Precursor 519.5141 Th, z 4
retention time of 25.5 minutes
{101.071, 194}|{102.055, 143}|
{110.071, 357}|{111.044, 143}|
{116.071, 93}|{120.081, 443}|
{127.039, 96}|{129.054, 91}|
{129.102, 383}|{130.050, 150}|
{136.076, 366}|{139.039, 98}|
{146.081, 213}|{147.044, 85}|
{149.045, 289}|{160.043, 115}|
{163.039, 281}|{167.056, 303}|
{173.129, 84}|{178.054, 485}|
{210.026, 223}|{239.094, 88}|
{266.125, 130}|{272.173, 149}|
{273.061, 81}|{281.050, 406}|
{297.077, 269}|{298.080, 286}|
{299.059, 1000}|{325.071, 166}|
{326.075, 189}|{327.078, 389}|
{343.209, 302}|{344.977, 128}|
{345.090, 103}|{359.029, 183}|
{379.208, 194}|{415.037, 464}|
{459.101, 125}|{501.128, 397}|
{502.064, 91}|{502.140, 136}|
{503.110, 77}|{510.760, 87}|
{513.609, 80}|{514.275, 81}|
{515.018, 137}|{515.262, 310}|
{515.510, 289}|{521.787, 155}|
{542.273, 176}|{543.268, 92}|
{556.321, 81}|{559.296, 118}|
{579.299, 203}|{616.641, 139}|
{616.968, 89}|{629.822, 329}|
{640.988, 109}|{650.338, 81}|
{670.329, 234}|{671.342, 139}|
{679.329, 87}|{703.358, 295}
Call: HQIYQFTDKDKDNVAPR
Estimated probability: 99%
Modifications: none
Elemental formula: C91H139N27O29
Explained intensity: 33%
Bond coverage: 11 of 16
Protein match: Pro-adrenomedullin (ADM, P35318)
Position in protein: 122-138
Measured neutral mass: 2074.027 Da
Order taken from the database: H1-Q2, K9-K11, N13-V14, P16-R17
Peaks accounted for:
{101.071, 194} (Imm-Q)|{102.055, 143} (n/a)|
{110.071, 357} (Imm-H)|{111.044, 143} (n/a)|
{116.071, 93} (n/a)|{120.081, 443} (Imm-F)|
{127.039, 96} (n/a)|{129.054, 91} (n/a)|
{129.102, 383} (n/a)|{130.050, 150} (n/a)|
{136.076, 366} (Imm-Y)|{139.039, 98} (n/a)|
{146.081, 213} (n/a)|{147.044, 85} (n/a)|
{149.045, 289} (n/a)|{160.043, 115} (n/a)|
{163.039, 281} (n/a)|{167.056, 303} (n/a)|
{173.129, 84} (n/a)|{178.054, 485} (n/a)|
{210.026, 223} (n/a)|{239.094, 88} (n/a)|
{266.125, 130} (b2)|{272.173, 149} (y2)|
{273.061, 81} (n/a)|{281.050, 406} (n/a)|
{297.077, 269} (n/a)|{298.080, 286} (n/a)|
{299.059, 1000} (n/a)|{325.071, 166} (n/a)|
{326.075, 189} (n/a)|{327.078, 389} (n/a)|
{343.209, 302} (y3)|{344.977, 128} (n/a)|
{345.090, 103} (n/a)|{359.029, 183} (n/a)|
{379.208, 194} (b3)|{415.037, 464} (n/a)|
{459.101, 125} (n/a)|{501.128, 397} (n/a)|
{502.064, 91} (n/a)|{502.140, 136} (n/a)|
{503.110, 77} (n/a)|{510.760, 87} (n/a)|
{513.609, 80} (n/a)|{514.275, 81} (a4)|
{515.018, 137} (n/a)|{515.262, 310} (precursor-NH3(4+))|
{515.510, 289} (precursor-NH3(4+) 13C)|{521.787, 155} (y9(2+))|
{542.273, 176} (b4)|{543.268, 92} (n/a)|
{556.321, 81} (y5)|{559.296, 118} (n/a)|
{579.299, 203} (y10(2+))|{616.641, 139} (n/a)|
{616.968, 89} (n/a)|{629.822, 329} (y11(2+))|
{640.988, 109} (n/a)|{650.338, 81} (n/a)|
{670.329, 234} (b5)|{671.342, 139} (y6)|
{679.329, 87} (n/a)|{703.358, 295} (y12(2+))

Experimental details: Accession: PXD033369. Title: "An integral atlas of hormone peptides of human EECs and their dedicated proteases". Species of origin: Homo sapiens. Experimental condition: genotype: CPE knockout. The peptides were measured without protease digestion. Acquired on Orbitrap Exploris 480.